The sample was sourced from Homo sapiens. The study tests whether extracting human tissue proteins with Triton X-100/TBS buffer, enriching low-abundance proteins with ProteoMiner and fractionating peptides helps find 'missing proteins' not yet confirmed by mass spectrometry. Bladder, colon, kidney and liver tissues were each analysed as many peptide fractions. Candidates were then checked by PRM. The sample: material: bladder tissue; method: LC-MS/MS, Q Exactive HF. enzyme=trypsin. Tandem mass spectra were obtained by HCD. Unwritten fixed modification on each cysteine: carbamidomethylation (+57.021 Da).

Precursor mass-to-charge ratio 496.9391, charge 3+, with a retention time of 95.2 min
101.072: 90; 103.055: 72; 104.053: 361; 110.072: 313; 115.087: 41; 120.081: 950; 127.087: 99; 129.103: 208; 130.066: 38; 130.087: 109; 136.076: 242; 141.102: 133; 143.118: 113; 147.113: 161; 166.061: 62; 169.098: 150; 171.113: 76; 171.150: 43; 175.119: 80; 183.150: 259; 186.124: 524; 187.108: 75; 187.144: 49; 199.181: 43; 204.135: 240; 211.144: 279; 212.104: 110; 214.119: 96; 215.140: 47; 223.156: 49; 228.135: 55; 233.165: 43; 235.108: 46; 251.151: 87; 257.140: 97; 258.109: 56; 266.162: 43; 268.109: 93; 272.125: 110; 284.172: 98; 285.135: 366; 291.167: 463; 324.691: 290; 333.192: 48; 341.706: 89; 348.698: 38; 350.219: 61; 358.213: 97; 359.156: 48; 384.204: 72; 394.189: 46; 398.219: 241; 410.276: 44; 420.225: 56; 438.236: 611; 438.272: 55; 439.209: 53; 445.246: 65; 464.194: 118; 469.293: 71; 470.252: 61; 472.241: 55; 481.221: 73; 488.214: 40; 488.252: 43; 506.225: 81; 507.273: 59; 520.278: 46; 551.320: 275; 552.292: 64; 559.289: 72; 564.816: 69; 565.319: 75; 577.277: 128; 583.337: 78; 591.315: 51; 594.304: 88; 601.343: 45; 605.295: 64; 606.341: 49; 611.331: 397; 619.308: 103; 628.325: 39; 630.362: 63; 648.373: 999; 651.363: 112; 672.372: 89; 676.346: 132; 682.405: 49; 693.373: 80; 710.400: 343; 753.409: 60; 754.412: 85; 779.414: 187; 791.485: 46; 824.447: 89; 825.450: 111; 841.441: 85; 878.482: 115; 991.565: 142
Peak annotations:
147.113,y1 +K
204.135,y2 +G
291.167,y3 +S
438.236,y4 +F
551.320,y5 +L
648.373,y6 +P
324.691,y6++
779.414,y7 +M
878.482,y8 +V
991.565,y9 +L
564.816,y10++ +H
214.119,b2 +NV
611.331,b5 +FHL
710.400,b6 +V
841.441,b7 +M
129.103,y1-H2O
130.087,y1-NH3
187.108,y2-NH3
420.225,y4-H2O
630.362,y6-H2O
481.221,b4-NH3
594.304,b5-NH3
693.373,b6-NH3
591.315,b10-NH3++
186.124,a2
333.192,a3
583.337,a5
682.405,a6
223.156,internal-HL-CO
235.108,internal-FS
251.151,internal-HL
257.140,internal-FH-CO
285.135,internal-FH
350.219,internal-HLV
358.213,internal-PLF
384.204,internal-VFH
398.219,internal-FHL
445.246,internal-PLFS
104.053,M immonium
110.072,H immonium
120.081,F immonium
565.319,y10++ isotope
Shortlist:
  NVFHLVMPLFSGK (prob. 99%)
Elemental formula: C71H109N17O16S; Precursor error: -0.3 ppm; Intensity explained: 65%; Bonds covered: 11 of 12; Observed mass: 1487.795 Da; Residues the ladder does not order: N1-V2
Likely co-fragmented peptide: IPNIYAIGDVVAGPMLAHK/4 at m/z 495.53, with b2 211.144, y2 284.172, b4 438.272, b6 672.372, y7 753.409, y8 824.447